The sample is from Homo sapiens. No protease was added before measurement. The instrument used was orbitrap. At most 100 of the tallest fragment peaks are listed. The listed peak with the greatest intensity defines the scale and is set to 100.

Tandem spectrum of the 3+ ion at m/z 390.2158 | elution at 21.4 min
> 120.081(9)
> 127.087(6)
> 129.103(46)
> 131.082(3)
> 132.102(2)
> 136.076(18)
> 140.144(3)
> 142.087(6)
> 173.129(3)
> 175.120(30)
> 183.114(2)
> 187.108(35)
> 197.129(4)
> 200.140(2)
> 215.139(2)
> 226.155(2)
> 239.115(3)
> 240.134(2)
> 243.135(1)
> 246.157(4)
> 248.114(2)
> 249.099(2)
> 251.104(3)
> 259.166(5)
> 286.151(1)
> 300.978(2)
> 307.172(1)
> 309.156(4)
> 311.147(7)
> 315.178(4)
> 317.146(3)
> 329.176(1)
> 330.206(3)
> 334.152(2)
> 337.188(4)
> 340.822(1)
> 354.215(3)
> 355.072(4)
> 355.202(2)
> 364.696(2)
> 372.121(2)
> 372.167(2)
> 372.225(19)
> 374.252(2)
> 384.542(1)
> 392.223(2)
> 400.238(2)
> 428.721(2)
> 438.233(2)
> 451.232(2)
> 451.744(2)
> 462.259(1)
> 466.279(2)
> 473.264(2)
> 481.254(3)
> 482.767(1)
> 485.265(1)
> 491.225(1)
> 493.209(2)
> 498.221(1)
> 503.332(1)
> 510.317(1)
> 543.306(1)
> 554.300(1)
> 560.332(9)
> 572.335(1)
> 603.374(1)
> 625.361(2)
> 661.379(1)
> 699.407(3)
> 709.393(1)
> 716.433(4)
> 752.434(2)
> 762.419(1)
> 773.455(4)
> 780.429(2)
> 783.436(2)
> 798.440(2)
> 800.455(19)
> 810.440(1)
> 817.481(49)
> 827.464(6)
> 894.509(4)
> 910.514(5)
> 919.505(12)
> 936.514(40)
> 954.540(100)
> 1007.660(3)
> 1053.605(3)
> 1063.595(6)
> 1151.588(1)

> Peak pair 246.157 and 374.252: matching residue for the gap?
The spacing comes out at 128.095. That corresponds to lysine (K), residue mass 128.095.

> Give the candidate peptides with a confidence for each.
  DVHTRWKAR: 99%

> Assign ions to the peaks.
175.120 is y1+, 246.157 is y2+, 374.252 is y3+, 560.332 is y4+, 716.433 is y5+, 817.481 is y6+, 954.540 is y7+, 1053.605 is y8+, 543.306 is y4-NH3+, 699.407 is y5-NH3+, 800.455 is y6-NH3+, 400.238 is y6-H2O++, 334.152 is b3-H2O+, 187.108 is a2+, 384.542 is precursor-NH3+++, 200.140 is KA internal, 239.115 is HT internal, 572.335 is TRWK internal